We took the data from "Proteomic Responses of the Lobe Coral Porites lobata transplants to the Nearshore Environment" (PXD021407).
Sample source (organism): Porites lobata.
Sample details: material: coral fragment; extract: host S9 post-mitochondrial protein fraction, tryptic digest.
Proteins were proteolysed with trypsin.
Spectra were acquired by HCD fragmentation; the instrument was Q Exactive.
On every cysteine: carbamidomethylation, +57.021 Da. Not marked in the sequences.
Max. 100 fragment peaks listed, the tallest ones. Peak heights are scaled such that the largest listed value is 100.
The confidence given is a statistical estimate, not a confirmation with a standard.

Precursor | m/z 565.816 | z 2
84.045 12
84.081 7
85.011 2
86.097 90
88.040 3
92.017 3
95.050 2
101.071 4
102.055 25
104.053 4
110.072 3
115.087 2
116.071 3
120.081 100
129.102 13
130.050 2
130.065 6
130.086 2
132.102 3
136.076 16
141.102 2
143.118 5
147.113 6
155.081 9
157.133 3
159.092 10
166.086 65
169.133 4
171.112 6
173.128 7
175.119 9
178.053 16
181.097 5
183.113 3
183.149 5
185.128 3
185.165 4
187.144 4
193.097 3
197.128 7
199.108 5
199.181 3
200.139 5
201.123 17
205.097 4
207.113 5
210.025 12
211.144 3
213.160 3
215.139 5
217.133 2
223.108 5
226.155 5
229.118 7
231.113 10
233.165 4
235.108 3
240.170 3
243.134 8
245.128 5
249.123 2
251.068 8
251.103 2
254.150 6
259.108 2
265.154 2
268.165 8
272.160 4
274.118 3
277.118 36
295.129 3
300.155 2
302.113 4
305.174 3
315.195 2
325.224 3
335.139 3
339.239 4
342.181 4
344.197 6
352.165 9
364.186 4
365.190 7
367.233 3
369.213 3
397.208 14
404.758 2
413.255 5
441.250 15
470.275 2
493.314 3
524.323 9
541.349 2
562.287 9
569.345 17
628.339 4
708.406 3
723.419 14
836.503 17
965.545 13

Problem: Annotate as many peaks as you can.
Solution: 166.086 y1 +F, 295.129 y2 +E, 562.287 y5 +PGL, 226.155 b2 +KP, 470.275 b4 +PF, 569.345 b5 +V, 723.419 b7 +PG, 836.503 b8 +L, 965.545 b9 +E, 277.118 y2-H2O, 541.349 a5, 143.118 internal GL-CO, 155.081 internal PG, 169.133 internal VP-CO, 171.112 internal GL, 197.128 internal VP, 215.139 internal LE-CO, 217.133 internal PF-CO, 243.134 internal LE, 245.128 internal PF, 254.150 internal VPG, 268.165 internal PGL, 300.155 internal GLE, 342.181 internal PPF, 344.197 internal PFV, 367.233 internal VPGL, 397.208 internal PGLE, 441.250 internal PPFV, 84.045 Imm-E-H2O, 84.081 Imm-K-NH3, 86.097 Imm-L/I, 102.055 Imm-E, 120.081 Imm-F

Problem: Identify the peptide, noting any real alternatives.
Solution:
#1 KPPFVPGLEF	0.99

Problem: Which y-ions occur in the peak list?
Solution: y1, y2 and y5.

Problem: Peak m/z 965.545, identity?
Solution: The annotation at m/z 965.545 is b9, which stands for the first 9 residues (KPPFVPGLE), charge 1+.

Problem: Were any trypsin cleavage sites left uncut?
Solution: No site was missed.